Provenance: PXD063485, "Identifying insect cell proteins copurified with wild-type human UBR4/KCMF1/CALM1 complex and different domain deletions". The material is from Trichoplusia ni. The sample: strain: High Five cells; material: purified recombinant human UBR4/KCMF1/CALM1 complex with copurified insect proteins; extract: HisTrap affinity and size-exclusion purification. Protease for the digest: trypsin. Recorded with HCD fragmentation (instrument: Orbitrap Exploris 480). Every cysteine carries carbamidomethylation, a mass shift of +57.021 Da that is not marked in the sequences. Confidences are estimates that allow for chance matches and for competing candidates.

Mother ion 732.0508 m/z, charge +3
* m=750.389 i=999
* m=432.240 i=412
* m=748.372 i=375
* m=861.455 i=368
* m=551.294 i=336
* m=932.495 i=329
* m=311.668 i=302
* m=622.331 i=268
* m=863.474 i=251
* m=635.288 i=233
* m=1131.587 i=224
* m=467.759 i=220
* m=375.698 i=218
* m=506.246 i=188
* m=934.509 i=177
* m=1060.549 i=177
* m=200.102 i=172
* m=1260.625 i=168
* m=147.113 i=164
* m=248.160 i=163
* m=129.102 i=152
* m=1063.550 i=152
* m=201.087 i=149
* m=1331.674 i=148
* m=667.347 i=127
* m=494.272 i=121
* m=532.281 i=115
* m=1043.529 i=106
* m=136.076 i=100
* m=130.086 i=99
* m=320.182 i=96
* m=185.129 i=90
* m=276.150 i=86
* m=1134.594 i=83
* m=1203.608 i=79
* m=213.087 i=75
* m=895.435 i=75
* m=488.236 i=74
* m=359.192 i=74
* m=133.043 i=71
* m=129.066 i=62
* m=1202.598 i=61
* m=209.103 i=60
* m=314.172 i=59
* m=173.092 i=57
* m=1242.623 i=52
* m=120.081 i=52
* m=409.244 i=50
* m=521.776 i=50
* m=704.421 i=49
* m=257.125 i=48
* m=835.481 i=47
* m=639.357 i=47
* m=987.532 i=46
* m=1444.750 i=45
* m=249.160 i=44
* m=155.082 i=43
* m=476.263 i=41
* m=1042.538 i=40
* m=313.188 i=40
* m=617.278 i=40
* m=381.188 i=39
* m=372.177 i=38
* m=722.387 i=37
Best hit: HAATLGAQLAEAQALLEEETK - very strong
Modified residues: none
Calculated monoisotopic mass: 2193.1277 Da
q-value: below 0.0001
Organism: Trichoplusia ni
Identified fragments:
* m=750.389 i=999 b8
* m=432.240 i=412 b9++
* m=748.372 i=375 y6
* m=861.455 i=368 y7
* m=551.294 i=336 b6
* m=932.495 i=329 y8
* m=311.668 i=302 b7++
* m=622.331 i=268 b7
* m=863.474 i=251 b9
* m=635.288 i=233 y5
* m=1131.587 i=224 y10
* m=467.759 i=220 b10++
* m=375.698 i=218 b8++
* m=506.246 i=188 y4
* m=934.509 i=177 b10
* m=1060.549 i=177 y9
* m=200.102 i=172 internal AQ
* m=1260.625 i=168 y11
* m=147.113 i=164 y1
* m=248.160 i=163 y2
* m=129.102 i=152 y1-H2O
* m=1063.550 i=152 b11
* m=201.087 i=149 internal AE
* m=1331.674 i=148 y12
* m=667.347 i=127 b14++
* m=494.272 i=121 b5
* m=532.281 i=115 b11++
* m=1043.529 i=106 y9-NH3
* m=136.076 i=100 ?
* m=130.086 i=99 y1-NH3
* m=320.182 i=96 ?
* m=185.129 i=90 internal LA
* m=276.150 i=86 b6++
* m=1134.594 i=83 b12
* m=1203.608 i=79 ?
* m=213.087 i=75 ?
* m=895.435 i=75 ?
* m=488.236 i=74 y4-H2O
* m=359.192 i=74 y3-H2O
* m=133.043 i=71 ?
* m=129.066 i=62 internal GA
* m=1202.598 i=61 ?
* m=209.103 i=60 b2
* m=314.172 i=59 internal LAE
* m=173.092 i=57 internal AT
* m=1242.623 i=52 y11-H2O
* m=120.081 i=52 ?
* m=409.244 i=50 ?
* m=521.776 i=50 y9-H2O++
* m=704.421 i=49 ?
* m=257.125 i=48 internal GAQ
* m=835.481 i=47 a9
* m=639.357 i=47 ?
* m=987.532 i=46 ?
* m=1444.750 i=45 y13
* m=249.160 i=44 ?
* m=155.082 i=43 internal AT-H2O
* m=476.263 i=41 b5-H2O
* m=1042.538 i=40 y9-H2O
* m=313.188 i=40 internal AQL
* m=617.278 i=40 y5-H2O
* m=381.188 i=39 b4
* m=372.177 i=38 internal LEE
* m=722.387 i=37 ?